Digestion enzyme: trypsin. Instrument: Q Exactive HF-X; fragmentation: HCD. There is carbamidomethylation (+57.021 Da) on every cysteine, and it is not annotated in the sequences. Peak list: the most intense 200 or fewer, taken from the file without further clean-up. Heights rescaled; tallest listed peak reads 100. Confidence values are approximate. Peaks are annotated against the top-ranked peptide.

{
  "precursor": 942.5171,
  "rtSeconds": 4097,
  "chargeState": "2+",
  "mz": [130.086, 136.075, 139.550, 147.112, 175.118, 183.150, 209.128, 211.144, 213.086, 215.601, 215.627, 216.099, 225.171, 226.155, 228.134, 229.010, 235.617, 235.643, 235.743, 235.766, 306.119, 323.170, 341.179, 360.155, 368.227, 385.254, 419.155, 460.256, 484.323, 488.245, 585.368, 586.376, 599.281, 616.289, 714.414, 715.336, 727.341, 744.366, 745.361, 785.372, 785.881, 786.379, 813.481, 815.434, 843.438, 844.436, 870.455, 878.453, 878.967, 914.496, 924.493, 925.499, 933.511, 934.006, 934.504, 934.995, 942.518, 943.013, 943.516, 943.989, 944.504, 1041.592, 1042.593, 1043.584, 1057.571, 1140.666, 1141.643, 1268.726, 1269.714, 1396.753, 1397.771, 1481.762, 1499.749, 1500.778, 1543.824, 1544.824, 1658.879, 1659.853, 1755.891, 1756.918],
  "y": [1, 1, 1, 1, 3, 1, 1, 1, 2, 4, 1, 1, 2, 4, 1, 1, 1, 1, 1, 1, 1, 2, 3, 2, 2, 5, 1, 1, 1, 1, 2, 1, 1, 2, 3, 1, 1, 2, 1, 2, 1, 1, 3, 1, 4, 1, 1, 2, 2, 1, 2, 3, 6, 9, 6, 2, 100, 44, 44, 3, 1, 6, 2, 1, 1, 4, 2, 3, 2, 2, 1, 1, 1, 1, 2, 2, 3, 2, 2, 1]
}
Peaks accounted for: 175.118 is y1; 484.323 is y4; 585.368 is y5; 714.414 is y6; 813.481 is y7; 1041.592 is y9; 1140.666 is y10; 1268.726 is y11; 1396.753 is y12; 1543.824 is y13; 1658.879 is y14; 1755.891 is y15; 878.453 is y15 2+; 226.155 is b2; 341.179 is b3; 488.245 is b4; 744.366 is b6; 843.438 is b7; 925.499 is y8-NH3; 209.128 is b2-NH3; 323.170 is b3-H2O; 599.281 is b5-NH3; 727.341 is b6-NH3; 924.493 is b8-H2O; 460.256 is a4; 815.434 is a7; 933.511 is parent-H2O 2+; 934.006 is parent-NH3 2+; 942.518 is parent 2+; 183.150 is LP-CO internal; 211.144 is LP internal; 213.086 is PD internal; 228.134 is QV internal; 360.155 is PDF internal; 715.336 is PDFQQV internal; 586.376 is y5 isotope; 844.436 is b7 isotope; 934.504 is parent-NH3 2+ isotope; 943.013 is parent 2+ isotope; 943.516 is parent 2+ 2nd isotope; 1042.593 is y9 isotope; 1544.824 is y13 isotope
Candidate: KPDFQQVVEVETLPVR
Confidence in the match: 99%
Modified residues: none | Chemical formula: C85H138N22O26 | Precursor error: +2.3 ppm | Intensity explained: 85% | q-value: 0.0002